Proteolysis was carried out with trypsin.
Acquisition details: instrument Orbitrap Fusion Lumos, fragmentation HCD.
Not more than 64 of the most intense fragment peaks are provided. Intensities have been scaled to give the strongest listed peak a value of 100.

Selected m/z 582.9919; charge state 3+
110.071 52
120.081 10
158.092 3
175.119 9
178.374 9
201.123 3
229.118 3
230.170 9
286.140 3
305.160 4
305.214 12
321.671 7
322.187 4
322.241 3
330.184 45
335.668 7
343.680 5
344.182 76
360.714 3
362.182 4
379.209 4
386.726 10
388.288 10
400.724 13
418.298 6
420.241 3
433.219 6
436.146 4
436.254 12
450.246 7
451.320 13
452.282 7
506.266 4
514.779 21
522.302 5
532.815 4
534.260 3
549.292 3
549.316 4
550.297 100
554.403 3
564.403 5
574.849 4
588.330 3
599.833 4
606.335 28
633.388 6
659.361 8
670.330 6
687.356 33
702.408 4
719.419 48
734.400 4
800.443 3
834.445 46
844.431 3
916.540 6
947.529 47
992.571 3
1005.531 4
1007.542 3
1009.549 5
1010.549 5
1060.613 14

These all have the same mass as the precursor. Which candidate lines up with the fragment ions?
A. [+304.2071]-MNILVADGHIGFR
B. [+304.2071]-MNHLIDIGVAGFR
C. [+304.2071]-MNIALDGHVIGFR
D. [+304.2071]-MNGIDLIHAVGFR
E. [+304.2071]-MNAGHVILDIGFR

B - [+304.2071]-MNHLIDIGVAGFR.

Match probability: 0.99
Annotation: b2 550.297; b3++ 344.182; Imm-H 110.071; y7 719.419; y9 947.529; y8 834.445; b3 687.356; y6 606.335; b6++ 514.779; y10 1060.613; b4++ 400.724; b1 436.254; cleaved tag 305.214; Imm-F 120.081; y1 175.119; a3 659.361; y4 450.246; b3-NH3++ 335.668; y4-NH3 433.219; b3-NH3 670.330; a2 522.302; b6-H2O 1010.549; y3-NH3 362.182; y2 322.187; b8++ 599.833; y5 549.316; y3 379.209; y2-NH3 305.160; b6-NH3++ 506.266; ID-CO internal 201.123; y1-NH3 158.092; DIG internal 286.140; b4 800.443; ID internal 229.118